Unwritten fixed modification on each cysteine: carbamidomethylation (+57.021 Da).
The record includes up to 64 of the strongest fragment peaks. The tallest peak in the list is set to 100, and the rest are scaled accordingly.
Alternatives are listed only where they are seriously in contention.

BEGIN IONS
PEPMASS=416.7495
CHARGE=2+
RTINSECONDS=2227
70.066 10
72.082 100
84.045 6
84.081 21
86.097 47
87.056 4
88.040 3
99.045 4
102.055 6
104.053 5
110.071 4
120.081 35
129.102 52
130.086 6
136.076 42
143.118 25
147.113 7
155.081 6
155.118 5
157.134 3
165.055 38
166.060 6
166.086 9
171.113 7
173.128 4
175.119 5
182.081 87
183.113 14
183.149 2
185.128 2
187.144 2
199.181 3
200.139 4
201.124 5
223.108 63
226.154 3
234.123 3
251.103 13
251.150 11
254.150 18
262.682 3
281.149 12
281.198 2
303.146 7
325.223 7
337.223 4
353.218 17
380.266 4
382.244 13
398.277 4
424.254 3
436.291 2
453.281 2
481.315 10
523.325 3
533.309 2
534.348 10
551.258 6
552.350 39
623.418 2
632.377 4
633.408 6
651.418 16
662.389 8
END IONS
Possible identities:
- GLKPGVVY, 90%
Modified residues: none | Monoisotopic mass: 831.4854 Da | Precursor error: -1.2 ppm | Intensity explained: 55% | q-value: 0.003 | Order not shown by the fragments: G1-L2, K3-G5
What each peak is: P immonium = 70.066, V immonium = 72.082, K-17 immonium = 84.081, L/I immonium = 86.097, Y immonium = 136.076, a2 = 143.118, int(PG) = 155.081, b2 = 171.113, y1 = 182.081, int(KP) = 226.154, int(PGV) = 254.150, y2 = 281.149, b3-18 = 281.198, int(PGVV) = 353.218, int(KPGV) = 382.244, b5 = 453.281, b6 = 552.350, b7-18 = 633.408, b7 = 651.418, y6 = 662.389

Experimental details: Sample origin: Homo sapiens. Conditions of this sample: material: nasal mucosa tissue; clinical group: chronic rhinosinusitis. Protein cleavage by trypsin. Fragmentation was carried out by HCD, with Q Exactive HF as the instrument.